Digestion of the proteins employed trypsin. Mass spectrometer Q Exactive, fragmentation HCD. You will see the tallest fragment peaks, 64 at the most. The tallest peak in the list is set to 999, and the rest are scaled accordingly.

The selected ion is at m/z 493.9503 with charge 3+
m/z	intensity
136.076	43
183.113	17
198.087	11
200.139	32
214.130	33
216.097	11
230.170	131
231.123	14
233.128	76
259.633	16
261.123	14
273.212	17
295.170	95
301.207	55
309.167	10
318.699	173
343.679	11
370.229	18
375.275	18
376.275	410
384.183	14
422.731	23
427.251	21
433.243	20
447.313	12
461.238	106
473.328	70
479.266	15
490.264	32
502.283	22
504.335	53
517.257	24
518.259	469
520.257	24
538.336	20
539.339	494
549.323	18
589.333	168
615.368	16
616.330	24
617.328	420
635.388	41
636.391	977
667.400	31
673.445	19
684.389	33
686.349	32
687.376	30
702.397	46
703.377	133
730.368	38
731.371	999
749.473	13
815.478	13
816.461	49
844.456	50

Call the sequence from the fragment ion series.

The precursor's neutral mass is 1478.829 Da, given m/z 493.9503 and charge 3+.

y ions, from the C-terminus, starting at water plus a proton (19.018):
y1 376.275: +357.257 = K(+229.16)
y2 539.339: +163.064 = Y
y3 636.391: +97.052 = P
y4 749.473: +113.082 = L/I
From the last y ion to the whole peptide (MH+): 730.36 = an unread stretch

b-ion series, N-terminus onward, starting at 1.007 (a proton):
b1 301.207: +300.200 = A with the terminal +229.16
b2 461.238: +160.031 = C(+57.02)
b3 518.259: +57.021 = G
b4 617.328: +99.069 = V
b5 731.371: +114.043 = N
b6 844.456: +113.085 = L/I
Taking water and the last b ion from MH+ leaves 617.37 = an unread stretch

Sequence matched: [TMT6plex]-AC[Carbamidomethyl]GVNIPYK[TMT6plex] (theoretical mass 1478.832 Da). Note that the steps do not separate L from I.

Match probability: 0.99
Labelled peaks:
* 136.076 = imm. Y
* 230.170 = tag ion
* 233.128 = int PY-CO
* 261.123 = int PY
* 273.212 = a1
* 301.207 = b1
* 318.699 = y3^2+
* 376.275 = y1
* 433.243 = a2
* 461.238 = b2
* 490.264 = a3
* 518.259 = b3
* 539.339 = y2
* 589.333 = a4
* 617.328 = b4
* 636.391 = y3
* 703.377 = a5
* 731.371 = b5
* 749.473 = y4
* 816.461 = a6
* 844.456 = b6